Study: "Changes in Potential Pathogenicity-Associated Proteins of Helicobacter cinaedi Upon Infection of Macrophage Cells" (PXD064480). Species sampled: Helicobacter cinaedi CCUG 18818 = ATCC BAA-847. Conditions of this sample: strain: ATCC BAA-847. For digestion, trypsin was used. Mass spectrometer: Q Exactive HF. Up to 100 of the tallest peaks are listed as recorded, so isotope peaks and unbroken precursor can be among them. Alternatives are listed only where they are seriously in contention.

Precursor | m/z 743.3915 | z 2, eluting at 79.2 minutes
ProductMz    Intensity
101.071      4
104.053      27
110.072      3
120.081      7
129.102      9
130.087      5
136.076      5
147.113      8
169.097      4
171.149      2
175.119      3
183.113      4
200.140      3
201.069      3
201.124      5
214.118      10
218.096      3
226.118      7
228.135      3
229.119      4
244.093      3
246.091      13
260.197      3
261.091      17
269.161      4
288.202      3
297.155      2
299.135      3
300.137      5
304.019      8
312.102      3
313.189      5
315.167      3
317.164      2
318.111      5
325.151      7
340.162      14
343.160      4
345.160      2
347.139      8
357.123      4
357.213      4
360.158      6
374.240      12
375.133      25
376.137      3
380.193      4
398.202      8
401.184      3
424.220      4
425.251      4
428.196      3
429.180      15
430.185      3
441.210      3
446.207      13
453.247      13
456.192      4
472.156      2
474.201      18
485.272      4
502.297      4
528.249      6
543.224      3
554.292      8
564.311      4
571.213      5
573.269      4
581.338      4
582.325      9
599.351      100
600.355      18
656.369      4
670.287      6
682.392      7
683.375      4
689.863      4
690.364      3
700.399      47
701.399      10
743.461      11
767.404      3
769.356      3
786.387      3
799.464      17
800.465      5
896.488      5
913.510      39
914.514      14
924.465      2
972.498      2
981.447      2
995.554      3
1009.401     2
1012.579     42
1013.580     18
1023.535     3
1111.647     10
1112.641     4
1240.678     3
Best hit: GGMEVVNVTPQNLK (99%)
PTMs: none
Precursor error: +1.8 ppm
From protein: Succinyl-diaminopimelate desuccinylase (dapE, A0AAI8MMF6)
Residues: 245-258
Protein's organism: Helicobacter cinaedi
Residues the ladder does not order: G1-M3
Peak identities: 101.071 = imm. Q, 104.053 = imm. M, 129.102 = y(1)-H2O, 130.087 = y(1)-NH3, 147.113 = y(1), 183.113 = internal VT-H2O, 200.140 = internal NL-CO, 201.124 = internal VT, 214.118 = internal VN, 218.096 = a(3), 226.118 = internal PQ, 228.135 = internal NL, 229.119 = internal EV, 246.091 = b(3), 260.197 = y(2), 261.091 = internal ME, 297.155 = internal NVT-H2O, 313.189 = internal VVN, 315.167 = internal NVT, 318.111 = internal GME, 340.162 = internal PQN, 347.139 = a(4), 357.123 = b(4)-H2O, 357.213 = y(3)-NH3, 360.158 = internal MEV, 374.240 = y(3), 375.133 = b(4), 376.137 = b(4) 13C, 441.210 = internal TPQN, 446.207 = a(5), 453.247 = internal PQNL, 456.192 = b(5)-H2O, 474.201 = b(5), 485.272 = y(4)-NH3, 502.297 = y(4), 573.269 = b(6), 582.325 = y(5)-NH3, 599.351 = y(5), 600.355 = y(5) 13C, 670.287 = b(7)-NH3, 682.392 = y(6)-H2O, 683.375 = y(6)-NH3, 700.399 = y(6), 701.399 = y(6) 13C, 769.356 = b(8)-NH3, 786.387 = b(8), 799.464 = y(7), 800.465 = y(7) 13C, 896.488 = y(8)-NH3, 913.510 = y(8), 914.514 = y(8) 13C, 995.554 = y(9)-NH3, 1012.579 = y(9), 1013.580 = y(9) 13C, 1111.647 = y(10), 1112.641 = y(10) 13C, 1240.678 = y(11)